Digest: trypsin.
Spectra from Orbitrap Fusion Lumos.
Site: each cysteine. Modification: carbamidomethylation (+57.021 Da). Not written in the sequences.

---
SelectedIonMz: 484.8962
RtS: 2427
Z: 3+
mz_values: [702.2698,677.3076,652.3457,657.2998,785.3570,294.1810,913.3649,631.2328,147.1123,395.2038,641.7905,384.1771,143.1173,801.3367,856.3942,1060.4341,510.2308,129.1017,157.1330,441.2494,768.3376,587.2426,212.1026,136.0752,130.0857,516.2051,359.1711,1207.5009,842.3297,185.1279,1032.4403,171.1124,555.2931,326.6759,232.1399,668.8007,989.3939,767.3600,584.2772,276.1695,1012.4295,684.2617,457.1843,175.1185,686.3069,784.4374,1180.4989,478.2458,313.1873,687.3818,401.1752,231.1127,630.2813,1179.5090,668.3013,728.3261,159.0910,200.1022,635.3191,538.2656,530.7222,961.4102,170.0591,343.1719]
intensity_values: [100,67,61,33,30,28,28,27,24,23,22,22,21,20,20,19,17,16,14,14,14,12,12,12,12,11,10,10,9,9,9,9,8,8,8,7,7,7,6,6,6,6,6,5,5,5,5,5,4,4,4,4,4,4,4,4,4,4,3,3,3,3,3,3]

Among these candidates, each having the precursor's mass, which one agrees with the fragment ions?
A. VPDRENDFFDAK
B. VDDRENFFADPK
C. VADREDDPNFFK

Best fit: C

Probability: 0.99
Matched peaks:
y11(2+) 677.3076
y5 652.3457
y2 294.1810
y1 147.1123
y10(2+) 641.7905
a2 143.1173
b7 801.3367
y1-H2O 129.1017
y3 441.2494
y1-NH3 130.0857
internal DRED 516.2051
internal PNF 359.1711
b2 171.1124
y4 555.2931
y5(2+) 326.6759
y11-NH3(2+) 668.8007
y9(2+) 584.2772
y2-H2O 276.1695
b9 1012.4295
b6 686.3069
b7(2+) 401.1752
b6-H2O 668.3013
y5-NH3 635.3191
y4-NH3 538.2656
internal ADR 343.1719